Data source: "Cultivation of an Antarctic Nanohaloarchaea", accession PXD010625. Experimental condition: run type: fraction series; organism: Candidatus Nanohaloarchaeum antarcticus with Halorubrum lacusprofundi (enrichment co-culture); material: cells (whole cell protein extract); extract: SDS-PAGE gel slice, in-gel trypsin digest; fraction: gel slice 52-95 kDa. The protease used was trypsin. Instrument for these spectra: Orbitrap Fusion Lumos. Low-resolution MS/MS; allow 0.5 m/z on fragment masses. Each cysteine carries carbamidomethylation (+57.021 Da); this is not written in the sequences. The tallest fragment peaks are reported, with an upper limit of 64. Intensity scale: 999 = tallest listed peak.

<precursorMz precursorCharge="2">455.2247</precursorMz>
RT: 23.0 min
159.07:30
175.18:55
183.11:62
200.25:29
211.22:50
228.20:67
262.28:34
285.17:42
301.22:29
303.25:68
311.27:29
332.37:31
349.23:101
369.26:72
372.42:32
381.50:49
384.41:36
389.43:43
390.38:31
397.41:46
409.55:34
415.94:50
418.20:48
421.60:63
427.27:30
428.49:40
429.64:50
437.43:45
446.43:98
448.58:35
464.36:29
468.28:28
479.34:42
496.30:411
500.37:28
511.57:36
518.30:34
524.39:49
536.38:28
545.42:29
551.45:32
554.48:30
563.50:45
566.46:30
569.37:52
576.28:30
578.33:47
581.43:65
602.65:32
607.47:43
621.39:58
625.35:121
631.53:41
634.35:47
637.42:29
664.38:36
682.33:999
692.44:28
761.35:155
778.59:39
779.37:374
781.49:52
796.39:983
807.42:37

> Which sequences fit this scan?
1. INGEFSSR (confidence 99%)

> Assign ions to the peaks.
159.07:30 ?
175.18:55 y1
183.11:62 ?
200.25:29 a2
211.22:50 b2-NH3
228.20:67 b2
262.28:34 y2
285.17:42 b3
301.22:29 ?
303.25:68 ?
311.27:29 ?
332.37:31 ?
349.23:101 y3
369.26:72 ?
372.42:32 ?
381.50:49 ?
384.41:36 ?
389.43:43 ?
390.38:31 ?
397.41:46 ?
409.55:34 ?
415.94:50 ?
418.20:48 ?
421.60:63 ?
427.27:30 ?
428.49:40 ?
429.64:50 ?
437.43:45 ?
446.43:98 precursor-H2O^2
448.58:35 ?
464.36:29 ?
468.28:28 ?
479.34:42 ?
496.30:411 y4
500.37:28 ?
511.57:36 ?
518.30:34 ?
524.39:49 ?
536.38:28 ?
545.42:29 ?
551.45:32 ?
554.48:30 ?
563.50:45 ?
566.46:30 ?
569.37:52 ?
576.28:30 ?
578.33:47 ?
581.43:65 ?
602.65:32 ?
607.47:43 ?
621.39:58 ?
625.35:121 y5
631.53:41 ?
634.35:47 ?
637.42:29 ?
664.38:36 y6-H2O
682.33:999 y6
692.44:28 ?
761.35:155 ?
778.59:39 ?
779.37:374 y7-NH3
781.49:52 ?
796.39:983 y7
807.42:37 ?

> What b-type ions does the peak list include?
b2 and b3.

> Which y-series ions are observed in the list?
y1, y2, y3, y4, y5, y6 and y7.

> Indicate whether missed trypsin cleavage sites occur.
Missed sites: 0.

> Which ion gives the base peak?
The annotation at m/z 682.33 is y6, which stands for the last 6 residues (GEFSSR), charge 1+.